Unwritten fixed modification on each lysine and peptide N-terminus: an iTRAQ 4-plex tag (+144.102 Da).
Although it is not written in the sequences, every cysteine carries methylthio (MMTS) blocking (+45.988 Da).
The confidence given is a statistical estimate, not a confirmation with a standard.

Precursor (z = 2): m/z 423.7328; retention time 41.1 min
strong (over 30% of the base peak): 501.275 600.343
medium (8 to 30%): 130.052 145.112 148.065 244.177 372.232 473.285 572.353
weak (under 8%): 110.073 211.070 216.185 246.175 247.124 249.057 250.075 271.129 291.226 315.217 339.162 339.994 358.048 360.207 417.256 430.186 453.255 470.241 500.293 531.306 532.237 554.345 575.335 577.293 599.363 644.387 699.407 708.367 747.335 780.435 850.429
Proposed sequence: VAGEVVE - high, 99%
Chemical formula: C34[13C]3H63N8[15N]O13
Calculated monoisotopic mass: 845.4616 Da
Backbone bonds with an ion: 6 of 6
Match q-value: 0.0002
Protein: GDP-mannose 4,6-dehydratase (gmd, A0A2W1KM14)
Assigned peaks: y1-H2O (130.052); a1 (216.185); b1 (244.177); y2 (247.124); b2 (315.217); b3 (372.232); b4 (501.275); b5 (600.343); b6 (699.407)

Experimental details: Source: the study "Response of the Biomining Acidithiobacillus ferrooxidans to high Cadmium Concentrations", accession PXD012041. Organism of origin: Acidithiobacillus ferrooxidans ATCC 53993. Experimental condition: strain: ATCC 53993; material: cells; itraq mix: control (114), adapted to 100 mM CdSO4 (115), 60 min shock in 75 mM CdSO4 (116). Digest: trypsin. Acquisition was done on TripleTOF 5600.